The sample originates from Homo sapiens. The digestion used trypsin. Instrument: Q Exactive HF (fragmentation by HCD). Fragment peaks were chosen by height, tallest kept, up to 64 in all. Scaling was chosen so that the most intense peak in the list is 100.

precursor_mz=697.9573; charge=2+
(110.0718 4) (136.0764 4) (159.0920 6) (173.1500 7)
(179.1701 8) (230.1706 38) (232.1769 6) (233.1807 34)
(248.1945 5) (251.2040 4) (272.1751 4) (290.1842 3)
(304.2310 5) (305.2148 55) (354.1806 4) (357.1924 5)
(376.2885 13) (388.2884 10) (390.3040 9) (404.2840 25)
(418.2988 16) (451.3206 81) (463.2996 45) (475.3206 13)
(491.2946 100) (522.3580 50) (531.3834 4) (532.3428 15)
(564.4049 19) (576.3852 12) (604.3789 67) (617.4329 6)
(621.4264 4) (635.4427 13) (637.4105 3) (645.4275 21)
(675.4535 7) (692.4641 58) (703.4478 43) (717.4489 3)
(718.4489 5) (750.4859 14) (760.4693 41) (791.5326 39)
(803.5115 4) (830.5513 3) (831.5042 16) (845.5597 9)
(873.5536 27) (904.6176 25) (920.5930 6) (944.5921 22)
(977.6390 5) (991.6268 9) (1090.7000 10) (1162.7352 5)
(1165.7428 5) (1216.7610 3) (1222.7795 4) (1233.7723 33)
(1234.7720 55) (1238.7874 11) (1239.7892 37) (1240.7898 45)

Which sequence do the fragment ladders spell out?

The precursor appears at m/z 697.9573 with charge 2+; its neutral mass is 1393.900 Da.

Start at 19.018 (water plus a proton) and follow the y series from the C-terminus:
y1 451.3206: +432.3028 = K(+304.21)
y2 522.3580: +71.0374 = A
y3 635.4427: +113.0847 = L/I
y4 692.4641: +57.0214 = G
y5 791.5326: +99.0685 = V
y6 904.6176: +113.0850 = L/I
Last y ion to MH+: 490.29 = W with the terminal +304.21

In the b series, reading runs from the N-terminus and begins at a proton (1.007):
b1 491.2946: +490.2873 = W with the terminal +304.21
b2 604.3789: +113.0843 = L/I
b3 703.4478: +99.0689 = V
b4 760.4693: +57.0215 = G
b5 873.5536: +113.0843 = L/I
b6 944.5921: +71.0385 = A
From the last b ion to the whole peptide (MH+ - H2O): 432.30 = K(+304.21)

Calculated mass 1393.894 Da; matched peptide [TMTpro]-WIVGIAK[TMTpro]. The masses do not tell L from I, so that choice is not read from the ladders.

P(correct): 0.99
Matched peaks: immonium W 159.0920, whole tag 305.2148, y(1) 451.3206, a(1) 463.2996, b(1) 491.2946, y(2) 522.3580, a(2) 576.3852, b(2) 604.3789, y(3)-H2O 617.4329, y(3) 635.4427, a(3) 675.4535, y(4) 692.4641, b(3) 703.4478, b(4) 760.4693, y(5) 791.5326, a(5) 845.5597, b(5) 873.5536, y(6) 904.6176, b(6) 944.5921